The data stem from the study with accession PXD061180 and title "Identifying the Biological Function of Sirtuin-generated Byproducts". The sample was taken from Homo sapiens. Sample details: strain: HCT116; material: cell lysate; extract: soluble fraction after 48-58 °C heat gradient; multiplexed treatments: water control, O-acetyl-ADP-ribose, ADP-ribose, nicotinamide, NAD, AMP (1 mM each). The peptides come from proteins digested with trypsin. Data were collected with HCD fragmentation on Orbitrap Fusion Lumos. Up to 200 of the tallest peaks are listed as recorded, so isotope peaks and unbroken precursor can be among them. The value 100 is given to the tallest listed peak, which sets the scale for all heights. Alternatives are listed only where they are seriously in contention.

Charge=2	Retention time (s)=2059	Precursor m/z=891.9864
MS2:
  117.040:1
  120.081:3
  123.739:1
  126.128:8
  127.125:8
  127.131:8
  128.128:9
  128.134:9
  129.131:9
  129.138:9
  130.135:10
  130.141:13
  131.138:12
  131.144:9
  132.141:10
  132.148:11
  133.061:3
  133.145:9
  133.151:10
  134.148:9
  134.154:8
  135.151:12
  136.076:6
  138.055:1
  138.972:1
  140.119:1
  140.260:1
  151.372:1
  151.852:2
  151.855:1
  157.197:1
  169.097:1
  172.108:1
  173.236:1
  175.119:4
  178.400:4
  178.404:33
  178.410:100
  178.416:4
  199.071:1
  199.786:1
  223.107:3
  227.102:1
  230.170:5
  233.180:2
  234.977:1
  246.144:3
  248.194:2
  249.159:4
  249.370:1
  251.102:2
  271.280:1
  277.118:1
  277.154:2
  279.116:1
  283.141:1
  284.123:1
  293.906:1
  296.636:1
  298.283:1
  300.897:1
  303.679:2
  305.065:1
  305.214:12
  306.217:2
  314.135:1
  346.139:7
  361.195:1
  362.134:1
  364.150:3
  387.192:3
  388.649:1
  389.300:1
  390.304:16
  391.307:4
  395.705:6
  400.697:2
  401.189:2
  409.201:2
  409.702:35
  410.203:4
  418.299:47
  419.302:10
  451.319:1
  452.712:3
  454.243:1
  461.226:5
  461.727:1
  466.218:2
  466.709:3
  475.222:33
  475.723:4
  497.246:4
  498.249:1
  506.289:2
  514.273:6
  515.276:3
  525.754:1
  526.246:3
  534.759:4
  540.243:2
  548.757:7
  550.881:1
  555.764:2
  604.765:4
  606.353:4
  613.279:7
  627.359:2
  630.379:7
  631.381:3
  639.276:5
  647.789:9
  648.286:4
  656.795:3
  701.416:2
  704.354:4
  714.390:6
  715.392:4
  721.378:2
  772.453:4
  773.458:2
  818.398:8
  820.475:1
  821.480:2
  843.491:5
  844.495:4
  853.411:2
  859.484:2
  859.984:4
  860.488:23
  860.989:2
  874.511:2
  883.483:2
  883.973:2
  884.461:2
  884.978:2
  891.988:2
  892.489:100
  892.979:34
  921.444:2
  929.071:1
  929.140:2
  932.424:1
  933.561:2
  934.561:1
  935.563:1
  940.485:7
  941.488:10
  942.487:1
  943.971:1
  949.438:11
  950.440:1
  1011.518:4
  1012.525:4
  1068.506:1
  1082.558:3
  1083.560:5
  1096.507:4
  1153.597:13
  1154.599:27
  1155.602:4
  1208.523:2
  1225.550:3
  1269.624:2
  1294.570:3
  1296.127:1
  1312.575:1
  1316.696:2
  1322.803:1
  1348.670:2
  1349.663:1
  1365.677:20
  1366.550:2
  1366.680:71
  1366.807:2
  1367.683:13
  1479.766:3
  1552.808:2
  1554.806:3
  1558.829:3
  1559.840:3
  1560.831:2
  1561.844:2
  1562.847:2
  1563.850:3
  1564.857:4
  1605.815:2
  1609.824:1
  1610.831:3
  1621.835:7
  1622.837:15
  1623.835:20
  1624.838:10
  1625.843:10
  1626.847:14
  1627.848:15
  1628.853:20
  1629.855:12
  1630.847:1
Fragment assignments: y1 +R at 175.119, y5 at 514.273, y6 +L at 627.359, y7 +S at 714.390, y9 +PE at 940.485, y10 +A at 1011.518, y11 +A at 1082.558, y12 +A at 1153.597, y14 +PD at 1365.677, b1 +[TMTpro]-L at 418.299, b3 +PD at 630.379, b4 +A at 701.416, b5 +A at 772.453, b6 +A at 843.491, y5-NH3 at 497.246, a1 at 390.304, p-NH3(2+) at 883.483, p(2+) at 891.988, tag ion at 305.214, tag reporter at 126.128, tag reporter at 127.125, tag reporter at 127.131, tag reporter at 128.128, tag reporter at 128.134, tag reporter at 129.131, tag reporter at 129.138, tag reporter at 130.135, tag reporter at 130.141, tag reporter at 131.138, tag reporter at 131.144, tag reporter at 132.141, tag reporter at 132.148, tag reporter at 133.145, tag reporter at 133.151, tag reporter at 134.148, tag reporter at 134.154, tag reporter at 135.151, tag ion+i at 306.217, a1+i at 391.307, b1+i at 419.302, y5-NH3+i at 498.249, y5+i at 515.276, b3+i at 631.381, y7+i at 715.392, b5+i at 773.458, b6+i at 844.495, y10+i at 1012.525
Rank 1: [TMTpro]-LPDAAAPESLPGQGR 99%
Mods: a TMTpro tag on the N-terminus
Calculated monoisotopic mass: 1781.9597 Da
Taxon: Homo sapiens